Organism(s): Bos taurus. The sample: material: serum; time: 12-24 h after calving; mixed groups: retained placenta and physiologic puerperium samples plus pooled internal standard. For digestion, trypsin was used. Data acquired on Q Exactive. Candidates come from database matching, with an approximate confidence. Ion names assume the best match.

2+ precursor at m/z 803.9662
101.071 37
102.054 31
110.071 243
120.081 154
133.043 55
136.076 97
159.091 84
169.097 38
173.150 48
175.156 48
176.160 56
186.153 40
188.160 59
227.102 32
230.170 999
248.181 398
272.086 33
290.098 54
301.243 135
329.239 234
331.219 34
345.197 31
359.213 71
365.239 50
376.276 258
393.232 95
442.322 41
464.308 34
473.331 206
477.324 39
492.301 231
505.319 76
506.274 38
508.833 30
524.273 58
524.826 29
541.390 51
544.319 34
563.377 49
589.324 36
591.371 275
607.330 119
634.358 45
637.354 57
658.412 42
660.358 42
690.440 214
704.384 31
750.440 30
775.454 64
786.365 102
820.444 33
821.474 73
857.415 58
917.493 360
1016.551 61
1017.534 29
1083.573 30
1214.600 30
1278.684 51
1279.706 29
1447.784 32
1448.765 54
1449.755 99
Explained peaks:
ion	m/z
immonium E	102.054
immonium Y	136.076
immonium W	159.091
tag ion	230.170
a1	301.243
b1	329.239
y1	376.276
a2	464.308
b2	492.301
y2	505.319
a3	563.377
b3	591.371
y3	634.358
b4	690.440
y4	820.444
y5	917.493
y8	1278.684
First choice: [TMT6plex]-VYVVPWEEK[TMT6plex] (0.99)
Mods: a TMT 6/10/11-plex tag on the N-terminus and a TMT 6/10/11-plex tag on K9; Calculated mass: 1605.9172 Da; Explained intensity: 51%; Bonds covered: 8 of 8; Measured neutral mass: 1605.918 Da; Order not fixed by the main ion series: none